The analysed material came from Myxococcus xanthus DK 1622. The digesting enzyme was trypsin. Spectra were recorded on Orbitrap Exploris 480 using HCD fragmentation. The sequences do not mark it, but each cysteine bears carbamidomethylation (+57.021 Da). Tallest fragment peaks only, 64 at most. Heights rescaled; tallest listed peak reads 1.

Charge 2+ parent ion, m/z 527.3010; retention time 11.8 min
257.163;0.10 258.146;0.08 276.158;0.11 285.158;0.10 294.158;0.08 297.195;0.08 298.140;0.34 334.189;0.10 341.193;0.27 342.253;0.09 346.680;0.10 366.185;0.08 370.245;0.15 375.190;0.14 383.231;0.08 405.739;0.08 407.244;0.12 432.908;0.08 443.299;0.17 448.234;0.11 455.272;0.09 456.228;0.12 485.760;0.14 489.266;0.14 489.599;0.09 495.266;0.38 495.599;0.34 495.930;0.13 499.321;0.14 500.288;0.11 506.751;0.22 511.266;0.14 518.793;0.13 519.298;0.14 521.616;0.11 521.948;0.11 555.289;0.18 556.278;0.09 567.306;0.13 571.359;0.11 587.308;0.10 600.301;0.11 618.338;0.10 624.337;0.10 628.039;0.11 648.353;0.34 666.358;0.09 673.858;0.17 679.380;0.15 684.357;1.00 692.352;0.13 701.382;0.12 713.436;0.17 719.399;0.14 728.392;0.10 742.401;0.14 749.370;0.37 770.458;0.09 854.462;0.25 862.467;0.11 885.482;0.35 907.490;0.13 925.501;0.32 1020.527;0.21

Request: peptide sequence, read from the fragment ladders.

The precursor m/z of 527.3010 at charge 2+ translates to a neutral mass of 1052.587 Da.

y series, reading in from the C-terminus, initial value water plus a proton (19.018):
y2 276.158: +257.140 = perhaps E + K, or R + T (order unknown)
y 587.308: +311.150 = residues left unassigned
y 684.357: +97.049 = P
y 854.462: +170.105 = perhaps A + V, or G + L/I (order unknown)
y 925.501: +71.039 = A
Mass difference, last y ion to MH+: 128.09 = K

We read the b series from the N-terminus, starting from a proton (1.007):
b 257.163: +256.156 = perhaps K + Q (order unknown)
b 370.245: +113.082 = L/I
b 679.380: +309.135 = residues left unassigned
b 907.490: +228.110 = perhaps D + L/I, or E + V, or M + P (order unknown)
Whole peptide (MH+, less water) minus the last b ion: 128.09 = K

Between the cleavages of b 257.163 and y 854.462, by the precursor mass: 57.02 = G
Between the cleavages of b 679.380 and y 587.308, by the precursor mass: 212.09 = perhaps D + P (order unknown)
Between the cleavages of b 679.380 and y 276.158, by the precursor mass: 99.06 = V
Between the cleavages of b 907.490 and y 276.158, by the precursor mass: 129.05 = E

Partial sequence: KAGLP[212.09]VEK. Any L could be I.

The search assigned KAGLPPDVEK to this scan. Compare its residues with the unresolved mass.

The gap of 212.09 is PD, calculated 212.080.
Peptide mass: 1052.587 Da (calculated).

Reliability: near certain, 99%
Fragment matches: 684.36 (y6), 925.50 (y9), 854.46 (y8), 370.25 (b4), 679.38 (b7), 519.30 (prec-NH3^2 13C), 518.79 (prec-NH3^2), 907.49 (b9), 276.16 (y2), 257.16 (b3), 587.31 (y5), 342.25 (a4), 666.36 (y6-H2O), 294.16 (y5^2), 258.15 (y2-H2O)